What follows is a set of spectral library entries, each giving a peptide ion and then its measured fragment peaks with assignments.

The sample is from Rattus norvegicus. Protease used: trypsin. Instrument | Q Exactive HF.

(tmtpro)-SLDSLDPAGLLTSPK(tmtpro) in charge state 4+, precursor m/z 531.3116
"110.071","389"
"120.081","507"
"136.076","121"
"156.077","61"
"169.133","123"
"175.119","83"
"183.149","114"
"197.128","111"
"199.108","64"
"211.144","65"
"226.118","74"
"227.103","114"
"230.170","96"
"305.214","162" "whole tag"
"311.208","47"
"323.225","76"
"348.256","149"
"352.698","49"
"376.251","157"
"388.288","52"
"392.246","91" "b1"
"404.283","122"
"418.298","310"
"419.257","414"
"433.273","803"
"440.284","68"
"451.320","445" "y1"
"452.284","135"
"461.304","79"
"475.729","63"
"489.335","189"
"491.315","126"
"504.346","999"
"505.330","60" "b2"
"514.281","48"
"518.326","76"
"548.373","370" "y2"
"564.404","74"
"617.394","233" "y3-H2O"
"620.357","143" "b3"
"638.383","75"
"657.462","56"
"662.422","75"
"665.394","303"
"666.431","50"
"685.458","291"
"688.431","345"
"689.379","68" "b4-H2O"
"707.391","200" "b4"
"715.355","61"
"723.451","150"
"767.426","198"
"770.509","53"
"774.458","158"
"775.426","102"
"802.451","149"
"832.473","68"
"836.535","164"
"853.397","73"
"906.502","54"
"935.500","127" "b6"
"965.577","71"
"1040.517","61"
"1182.733","73"
P(correct): 99%

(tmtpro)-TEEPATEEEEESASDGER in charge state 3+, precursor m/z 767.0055
"141.102","23" "int PA-CO"
"158.092","18" "y1-NH3"
"169.097","32" "int PA"
"175.119","103" "y1"
"195.076","17"
"203.103","34" "int TE-CO"
"213.087","60" "int TE-H2O"
"231.098","108" "int TE"
"241.082","141" "int EE-H2O"
"252.134","150" "int PAT-H2O"
"259.092","140" "int EE"
"270.145","35" "int PAT"
"323.225","26"
"342.129","26" "int TEE-H2O"
"344.157","17" "y3-NH3"
"352.114","30"
"353.182","20"
"360.140","40" "int TEE"
"361.183","318" "y3"
"370.124","43" "int EEE-H2O"
"381.177","27"
"388.135","32" "int EEE"
"399.187","20" "int EPAT"
"406.262","56" "b1"
"476.210","56" "y4"
"528.230","29" "int PATEE"
"535.305","158" "b2"
"563.242","196" "y5"
"634.279","178" "y6"
"636.352","89" "a3"
"646.337","33" "b3-H2O"
"657.274","19" "int PATEEE"
"663.345","25"
"664.347","999" "b3"
"703.299","25" "y7-H2O"
"721.311","381" "y7"
"761.400","116" "b4"
"804.442","74" "a5"
"814.426","27" "b5-H2O"
"832.342","64" "y8-H2O"
"832.437","407" "b5"
"850.353","282" "y8"
"889.452","22"
"897.463","21"
"905.492","22" "a6"
"915.474","226" "b6-H2O"
"933.484","182" "b6"
"961.385","71" "y9-H2O"
"979.396","266" "y9"
"1016.522","28"
"1044.516","140" "b7-H2O"
"1062.527","143" "b7"
"1072.416","21"
"1090.427","65" "y10-H2O"
"1108.439","205" "y10"
"1173.559","47" "b8-H2O"
"1191.569","91" "b8"
"1201.462","21"
"1219.470","58" "y11-H2O"
"1237.482","148" "y11"
"1320.613","38" "b9"
"1348.515","39" "y12-H2O"
"1366.525","68" "y12"
"1467.573","46" "y13"
P(correct): 99%

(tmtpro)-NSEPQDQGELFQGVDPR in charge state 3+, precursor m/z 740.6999
"110.071","10"
"115.087","66"
"120.081","51" "immonium F"
"158.092","10" "y1-NH3"
"175.119","81" "y1"
"186.087","15" "int QG"
"187.071","12" "int GE"
"198.124","18" "int PQ-CO"
"226.119","85" "int PQ"
"230.170","11"
"233.165","13"
"244.093","36" "int QD"
"254.161","18" "y2-H2O"
"255.145","43" "y2-NH3"
"272.172","999" "y2"
"276.134","19" "int FQ"
"298.103","10"
"301.114","14" "int DQG"
"309.164","12"
"315.129","16" "int QGE"
"323.225","13"
"324.119","20"
"341.145","122" "int PQD"
"358.172","33"
"387.199","15" "y3"
"413.130","11"
"419.257","67" "b1"
"452.177","20"
"469.204","46" "int PQDQ"
"478.294","18" "a2"
"488.279","20" "b2-H2O"
"506.289","90" "b2"
"526.225","12" "int PQDQG"
"543.289","66" "y5"
"571.773","12"
"607.337","111" "a3"
"617.321","41" "b3-H2O"
"618.303","13" "b3-NH3"
"627.274","14"
"634.329","43"
"635.332","651" "b3"
"638.240","11"
"654.318","13" "y6-NH3"
"655.268","31" "int PQDQGE"
"671.347","67" "y6"
"732.385","19" "b4"
"818.415","121" "y7"
"832.447","21" "a5"
"842.432","12" "b5-H2O"
"860.443","100" "b5"
"931.499","82" "y8"
"958.443","10" "b6-NH3"
"975.470","100" "b6"
"1060.543","27" "y9"
"1103.528","31" "b7"
"1117.564","85" "y10"
"1143.523","17" "b8-NH3"
"1160.550","97" "b8"
"1228.596","15" "y11-NH3"
"1245.623","20" "y11"
"1271.577","13" "b9-H2O"
"1289.593","47" "b9"
"1360.650","26" "y12"
"1402.674","12" "b10"
P(correct): 99%

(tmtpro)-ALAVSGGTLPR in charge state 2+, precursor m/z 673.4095
"110.071","53"
"112.087","11" "immonium R-NH3"
"120.081","65"
"140.082","11"
"158.092","12" "y1-NH3"
"175.119","34" "y1"
"212.139","10"
"230.170","43"
"232.177","15"
"233.180","33"
"255.145","89" "y2-NH3"
"272.172","46" "y2"
"305.215","61" "whole tag"
"323.225","45"
"348.257","42" "a1"
"368.229","10" "y3-NH3"
"376.252","78" "b1"
"385.256","14" "y3"
"388.288","26"
"418.297","40"
"440.283","11"
"451.320","43"
"489.336","40" "b2"
"546.358","45"
"560.373","68" "b3"
"600.347","18" "y6"
"634.373","17"
"659.442","55" "b4"
"687.379","39" "y7"
"693.426","24"
"746.473","23" "b5"
"785.485","10" "b6-H2O"
"786.448","36" "y8"
"807.469","16"
"857.485","67" "y9"
"860.517","25" "b7"
"895.499","11"
"917.532","18"
"943.555","25" "b8-H2O"
"961.565","56" "b8"
"970.569","89" "y10"
"1023.539","13"
"1041.606","36"
"1056.639","13" "b9-H2O"
"1074.649","18" "b9"
"1113.641","43"
"1116.651","46"
"1120.673","50"
"1124.689","58"
"1141.651","30"
"1144.662","24"
"1167.655","61"
"1170.666","94"
"1184.675","953"
"1188.687","760"
"1215.680","116"
"1281.811","85"
"1301.786","15"
"1327.661","20"
"1327.803","19"
"1345.813","999" "precursor"
P(correct): 99%